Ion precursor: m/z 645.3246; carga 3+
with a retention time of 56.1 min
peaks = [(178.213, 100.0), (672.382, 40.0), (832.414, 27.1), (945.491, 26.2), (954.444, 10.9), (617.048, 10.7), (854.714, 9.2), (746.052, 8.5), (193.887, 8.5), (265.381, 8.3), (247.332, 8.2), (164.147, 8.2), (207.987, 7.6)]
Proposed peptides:
- STVQVC(+57.02)NSILC(+57.02)PK(+114.04)TGR (confidence 0.60)
Neutral mass: 1932.952 Da
Annotated peaks:
ion	m/z
y5+	672.382
y6+	832.414
y7+	945.491

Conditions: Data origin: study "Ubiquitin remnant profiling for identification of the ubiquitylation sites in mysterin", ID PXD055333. Sample species: Homo sapiens. The sample: strain: HEK293T; material: cells; extract: K-ε-GG ubiquitin remnant peptide enrichment. The digestion used trypsin. The peptide ions were fragmented by HCD; the mass spectrometer was Orbitrap Fusion Lumos.